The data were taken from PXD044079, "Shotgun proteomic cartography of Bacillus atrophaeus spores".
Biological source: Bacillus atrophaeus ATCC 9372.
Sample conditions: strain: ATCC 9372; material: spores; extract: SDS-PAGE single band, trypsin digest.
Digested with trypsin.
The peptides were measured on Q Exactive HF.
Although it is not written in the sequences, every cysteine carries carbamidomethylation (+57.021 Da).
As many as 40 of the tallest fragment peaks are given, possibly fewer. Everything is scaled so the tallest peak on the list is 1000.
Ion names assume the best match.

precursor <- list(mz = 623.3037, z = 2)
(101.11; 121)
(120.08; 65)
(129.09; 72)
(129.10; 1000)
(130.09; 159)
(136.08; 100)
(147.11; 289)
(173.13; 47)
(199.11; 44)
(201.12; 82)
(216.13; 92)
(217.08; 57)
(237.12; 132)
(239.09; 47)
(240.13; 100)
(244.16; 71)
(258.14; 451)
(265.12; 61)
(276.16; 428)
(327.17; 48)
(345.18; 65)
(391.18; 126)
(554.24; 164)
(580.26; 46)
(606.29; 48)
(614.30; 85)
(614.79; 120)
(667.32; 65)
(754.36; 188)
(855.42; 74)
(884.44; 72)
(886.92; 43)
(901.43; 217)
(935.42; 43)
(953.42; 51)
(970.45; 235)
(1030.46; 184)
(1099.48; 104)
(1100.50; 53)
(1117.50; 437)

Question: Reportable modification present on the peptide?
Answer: No, none.

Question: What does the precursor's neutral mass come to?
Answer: M = (m/z − 1.00728) × 2 = 1244.593 Da.

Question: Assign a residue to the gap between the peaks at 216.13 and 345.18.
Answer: Observed difference: 129.05. Matching residue: glutamate (E). Residue mass: 129.04.

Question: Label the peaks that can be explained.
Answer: {"y1 +K": 147.11, "y2 +E": 276.16, "y3 +D": 391.18, "y4 +Y": 554.24, "y5 +L": 667.32, "y6 +S": 754.36, "y7 +F": 901.43, "y8 +E": 1030.46, "y9 +S": 1117.50, "b2 +KS": 216.13, "b3 +E": 345.18, "b7": 855.42, "b8 +D": 970.45, "b9 +E": 1099.48, "y1-H2O": 129.10, "y1-NH3": 130.09, "y2-H2O": 258.14, "b2-NH3": 199.11, "b3-H2O": 327.17, "b8-NH3": 953.42, "a1": 101.11, "parent-H2O 2+": 614.30, "parent-NH3 2+": 614.79, "internal SL-CO": 173.13, "internal SL": 201.12, "internal SE": 217.08, "F immonium": 120.08, "Y immonium": 136.08}

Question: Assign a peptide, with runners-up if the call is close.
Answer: KSEFSLYDEK
Confidence: very high
Lower-ranked matches: none close